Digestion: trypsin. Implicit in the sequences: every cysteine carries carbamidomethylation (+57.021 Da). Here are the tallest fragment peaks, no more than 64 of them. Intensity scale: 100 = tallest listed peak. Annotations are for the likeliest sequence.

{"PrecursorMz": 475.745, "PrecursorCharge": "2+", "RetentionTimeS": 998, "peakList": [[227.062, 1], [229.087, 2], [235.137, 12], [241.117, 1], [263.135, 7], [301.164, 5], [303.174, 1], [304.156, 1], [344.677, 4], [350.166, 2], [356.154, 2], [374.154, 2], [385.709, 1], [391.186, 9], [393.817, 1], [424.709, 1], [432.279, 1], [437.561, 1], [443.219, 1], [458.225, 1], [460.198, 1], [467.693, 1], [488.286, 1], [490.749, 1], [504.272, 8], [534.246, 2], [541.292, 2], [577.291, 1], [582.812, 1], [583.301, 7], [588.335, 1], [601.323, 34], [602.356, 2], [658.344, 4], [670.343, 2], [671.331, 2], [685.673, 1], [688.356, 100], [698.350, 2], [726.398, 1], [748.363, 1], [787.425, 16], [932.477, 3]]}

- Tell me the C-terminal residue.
  Arginine (R).

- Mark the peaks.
  688.356 = y6; 601.323 = y5; 787.425 = y7; 235.137 = a2; 391.186 = y3; 504.272 = y4; 583.301 = y5-H2O; 263.135 = b2; 301.164 = y5²⁺; 344.677 = y6²⁺; 671.331 = y6-NH3; 670.343 = y6-H2O; 374.154 = y3-NH3; 350.166 = b3; 304.156 = y2

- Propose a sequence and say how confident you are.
  YVSPLSER
Assignment confidence: near certain
Also possible: none close

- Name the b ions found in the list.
  b2 and b3.

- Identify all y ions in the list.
  y2, y3, y4, y5, y6 and y7.

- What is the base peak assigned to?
  For m/z 688.356, the assignment is y6: the last 6 residues (SPLSER), charge 1+.

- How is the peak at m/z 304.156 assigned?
  m/z 304.156 is assigned as y2, that is, the last 2 residues (ER), charge 1+.